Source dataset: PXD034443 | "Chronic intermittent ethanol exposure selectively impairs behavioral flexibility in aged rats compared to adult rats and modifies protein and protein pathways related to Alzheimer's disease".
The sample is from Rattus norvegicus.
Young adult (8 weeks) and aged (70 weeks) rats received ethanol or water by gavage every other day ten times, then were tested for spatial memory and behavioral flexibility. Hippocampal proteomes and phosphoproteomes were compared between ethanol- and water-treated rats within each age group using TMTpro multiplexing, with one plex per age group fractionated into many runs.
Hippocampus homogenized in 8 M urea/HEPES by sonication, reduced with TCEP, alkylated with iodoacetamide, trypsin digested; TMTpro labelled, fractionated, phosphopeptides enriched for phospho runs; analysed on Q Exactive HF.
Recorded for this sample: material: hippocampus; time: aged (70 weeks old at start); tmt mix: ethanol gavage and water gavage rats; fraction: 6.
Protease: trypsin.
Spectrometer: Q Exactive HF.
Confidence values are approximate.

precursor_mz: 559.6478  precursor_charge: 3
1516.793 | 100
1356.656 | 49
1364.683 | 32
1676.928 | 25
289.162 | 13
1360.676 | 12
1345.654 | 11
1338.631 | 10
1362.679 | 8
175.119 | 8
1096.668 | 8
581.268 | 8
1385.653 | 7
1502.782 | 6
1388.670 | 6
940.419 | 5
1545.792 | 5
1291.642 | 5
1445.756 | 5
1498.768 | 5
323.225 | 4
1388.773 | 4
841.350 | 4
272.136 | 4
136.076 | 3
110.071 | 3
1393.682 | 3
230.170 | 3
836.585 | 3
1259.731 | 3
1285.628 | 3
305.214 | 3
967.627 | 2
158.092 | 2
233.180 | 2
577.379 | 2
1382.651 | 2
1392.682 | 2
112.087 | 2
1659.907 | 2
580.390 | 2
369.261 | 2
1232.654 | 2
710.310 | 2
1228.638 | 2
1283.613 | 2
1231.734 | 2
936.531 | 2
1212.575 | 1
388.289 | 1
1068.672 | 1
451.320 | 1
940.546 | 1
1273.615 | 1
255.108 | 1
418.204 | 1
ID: [+304.2071]-K[+304.2071]VMEYENR (0.99)
Error: +0.2 ppm
Share of listed intensity explained: 26%
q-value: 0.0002
Measured neutral mass: 1675.922 Da
Peak annotations: y1 = 175.12; y2 = 289.16; y3 = 418.20; y4 = 581.27; y5 = 710.31; y6 = 841.35; y7 = 940.42; b1^2 = 369.26; b2 = 836.59; b3 = 967.63; b4 = 1096.67; b5 = 1259.73; b6 = 1388.77; y1-17 = 158.09; y2-17 = 272.14; a4 = 1068.67; a5 = 1231.73; precursor = 1676.93; immonium R-17 = 112.09; immonium Y = 136.08; intact tag = 305.21